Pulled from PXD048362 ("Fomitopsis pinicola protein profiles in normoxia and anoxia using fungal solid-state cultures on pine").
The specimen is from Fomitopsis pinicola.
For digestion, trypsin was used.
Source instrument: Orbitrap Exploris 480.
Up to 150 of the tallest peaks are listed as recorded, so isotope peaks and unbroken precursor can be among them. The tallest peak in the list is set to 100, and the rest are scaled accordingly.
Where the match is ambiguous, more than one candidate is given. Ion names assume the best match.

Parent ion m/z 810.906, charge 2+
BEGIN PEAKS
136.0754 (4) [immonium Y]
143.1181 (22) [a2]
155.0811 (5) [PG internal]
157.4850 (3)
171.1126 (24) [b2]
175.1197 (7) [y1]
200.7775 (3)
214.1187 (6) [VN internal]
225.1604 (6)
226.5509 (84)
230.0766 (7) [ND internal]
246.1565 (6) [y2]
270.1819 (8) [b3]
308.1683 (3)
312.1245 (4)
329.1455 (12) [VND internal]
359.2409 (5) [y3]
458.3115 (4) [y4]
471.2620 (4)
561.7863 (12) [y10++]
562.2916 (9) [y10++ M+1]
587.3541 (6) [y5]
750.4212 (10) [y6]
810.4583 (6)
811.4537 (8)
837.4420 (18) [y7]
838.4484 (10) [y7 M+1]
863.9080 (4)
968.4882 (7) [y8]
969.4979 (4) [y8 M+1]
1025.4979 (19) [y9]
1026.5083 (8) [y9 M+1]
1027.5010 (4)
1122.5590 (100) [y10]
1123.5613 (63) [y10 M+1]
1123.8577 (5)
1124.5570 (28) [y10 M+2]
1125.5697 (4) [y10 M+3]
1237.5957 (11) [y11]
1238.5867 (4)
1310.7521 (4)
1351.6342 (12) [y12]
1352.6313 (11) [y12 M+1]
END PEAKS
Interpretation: GLVNDPGMSYEVLAR - secure, 99%
Molecular formula: C70H113N19O23S
Calculated mass: 1619.7977 Da
Cleavages seen: 13 of 14
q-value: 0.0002
Measured neutral mass: 1619.797 Da
Residues whose order the peaks leave open: G1-L2